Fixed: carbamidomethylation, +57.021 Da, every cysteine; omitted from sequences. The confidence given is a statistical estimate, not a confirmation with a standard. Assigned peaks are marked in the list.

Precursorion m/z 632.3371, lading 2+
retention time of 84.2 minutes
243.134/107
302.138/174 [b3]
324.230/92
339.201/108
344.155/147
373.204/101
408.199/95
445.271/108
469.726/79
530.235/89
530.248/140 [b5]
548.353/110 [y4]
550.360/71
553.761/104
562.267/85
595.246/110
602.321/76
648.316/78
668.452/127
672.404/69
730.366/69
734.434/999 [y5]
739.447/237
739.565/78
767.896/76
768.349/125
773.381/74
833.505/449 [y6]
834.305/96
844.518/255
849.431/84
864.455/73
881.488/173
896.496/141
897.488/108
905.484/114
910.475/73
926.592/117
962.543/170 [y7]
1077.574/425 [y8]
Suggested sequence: SVDEVWLFLR
Probability correct: 0.99
Other possibilities: -
Chemical formula: C60H90N14O16; Calculated monoisotopic mass: 1262.6659 Da; Error: -5.0 ppm; Precursor neutral mass: 1262.660 Da

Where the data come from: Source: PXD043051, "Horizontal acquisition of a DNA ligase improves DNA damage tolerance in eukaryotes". Organism of origin: Adineta vaga. For digestion, trypsin was used. Acquired on timsTOF Pro.